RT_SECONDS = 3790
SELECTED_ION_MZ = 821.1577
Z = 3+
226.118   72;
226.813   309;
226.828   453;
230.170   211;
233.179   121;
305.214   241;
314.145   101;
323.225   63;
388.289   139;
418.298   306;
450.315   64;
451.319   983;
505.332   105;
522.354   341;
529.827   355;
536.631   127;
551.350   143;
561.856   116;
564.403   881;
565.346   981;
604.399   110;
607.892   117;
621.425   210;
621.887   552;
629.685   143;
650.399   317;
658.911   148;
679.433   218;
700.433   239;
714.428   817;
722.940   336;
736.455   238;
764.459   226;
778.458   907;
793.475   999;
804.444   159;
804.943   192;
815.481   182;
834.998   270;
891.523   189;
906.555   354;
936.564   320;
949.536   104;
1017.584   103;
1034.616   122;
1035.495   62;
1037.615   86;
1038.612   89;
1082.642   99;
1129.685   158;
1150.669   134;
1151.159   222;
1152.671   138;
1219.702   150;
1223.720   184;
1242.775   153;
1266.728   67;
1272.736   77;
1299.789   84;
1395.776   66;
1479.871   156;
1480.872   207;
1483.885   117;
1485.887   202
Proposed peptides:
1. (tmtpro)-K(tmtpro)ASYAIGQQIGGN(deam)LK(tmtpro) [99%]
Mods: a TMTpro tag on the N-terminus, a TMTpro tag on K1, deamidation on N13 and a TMTpro tag on K15; Chemical formula: C92[13C]21H188N22[15N]6O31; Error: -0.4 ppm; Intensity explained: 57%; Backbone bonds with an ion: 11 of 14; Observed mass: 2460.451 Da; Order not fixed by the main ion series: K1-Y4
Fragment matches:
y1: 451.319
y2: 564.403
y3: 679.433
y4: 736.455
y5: 793.475
y6: 906.555
y7: 1034.616
y9: 1219.702
b4^2+: 529.827
b5: 1129.685
b5^2+: 565.346
b6: 1242.775
b6^2+: 621.887
b7: 1299.789
b7^2+: 650.399
b8^2+: 714.428
b9^2+: 778.458
b10^2+: 834.998
b13^2+: 949.536
y7-17: 1017.584
p-17^3+: 815.481
internal-GQQ: 314.145
intact tag: 305.214

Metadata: Digestion was done with trypsin. Measured on Orbitrap Fusion Lumos.